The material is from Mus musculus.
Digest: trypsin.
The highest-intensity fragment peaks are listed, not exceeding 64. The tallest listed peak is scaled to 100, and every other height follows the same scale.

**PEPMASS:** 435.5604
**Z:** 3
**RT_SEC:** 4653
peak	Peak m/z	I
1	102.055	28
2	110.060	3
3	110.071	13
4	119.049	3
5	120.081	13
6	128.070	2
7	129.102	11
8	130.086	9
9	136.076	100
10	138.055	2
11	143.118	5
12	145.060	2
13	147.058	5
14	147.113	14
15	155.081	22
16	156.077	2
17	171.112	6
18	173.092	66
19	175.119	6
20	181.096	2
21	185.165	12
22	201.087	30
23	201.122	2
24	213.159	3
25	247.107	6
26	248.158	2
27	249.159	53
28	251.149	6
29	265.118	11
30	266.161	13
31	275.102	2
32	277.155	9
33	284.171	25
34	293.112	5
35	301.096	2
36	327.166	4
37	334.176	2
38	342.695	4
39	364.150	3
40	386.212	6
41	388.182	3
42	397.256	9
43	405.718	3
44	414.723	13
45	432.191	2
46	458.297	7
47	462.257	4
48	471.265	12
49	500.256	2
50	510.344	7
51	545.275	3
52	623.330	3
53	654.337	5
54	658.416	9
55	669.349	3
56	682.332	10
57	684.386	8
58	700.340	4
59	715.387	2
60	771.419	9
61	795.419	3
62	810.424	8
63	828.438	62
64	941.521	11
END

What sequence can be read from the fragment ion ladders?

The 3+ precursor ion, m/z 435.5604, has neutral mass 1303.659 Da.

Start at 19.018 (water plus a proton) and follow the y series from the C-terminus:
y1 147.113: +128.095 = K
y2 284.171: +137.058 = H
y3 397.256: +113.085 = L/I
y4 510.344: +113.088 = L/I
y? 684.386: +174.042 = a gap of unknown composition
y? 771.419: +87.033 = S
y? 828.438: +57.019 = G
y? 941.521: +113.083 = L/I
Intact peptide (MH+) less the final y ion: 363.15 = a gap of unknown composition

b-ion ladder, read starting at the N-terminus, from a single proton (1.007):
b2 201.087: +200.080 = tentatively A + E, order unknown
b3 364.150: +163.063 = Y

From these steps alone: {200.080}YLGS{174.042}LLHK. L is written for L/I.

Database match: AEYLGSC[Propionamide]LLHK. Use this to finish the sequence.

Gap 200.080 -> AE (200.080)
Gap 174.042 -> C[Propionamide] (174.046)
Peptide mass: 1303.659 Da (calculated).

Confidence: 90%
Annotation: 147.113: y1, 284.171: y2, 397.256: y3, 510.344: y4, 684.386: y5, 342.695: y5(2+), 771.419: y6, 386.212: y6(2+), 828.438: y7, 414.723: y7(2+), 941.521: y8, 471.265: y8(2+), 201.087: b2, 364.150: b3, 129.102: y1-18, 130.086: y1-17, 266.161: y2-18, 810.424: y7-18, 405.718: y7-18(2+), 462.257: y8-18(2+), 173.092: a2, 143.118: LG-28 internal, 145.060: GS internal, 171.112: LG internal, 249.159: YL-28 internal, 251.149: LH internal, 265.118: EY-28 internal, 275.102: EY-18 internal, 277.155: YL internal, 293.112: EY internal, 334.176: YLG internal, 432.191: LGSC[Propionamide] internal, 102.055: E immonium, 110.071: H immonium, 136.076: Y immonium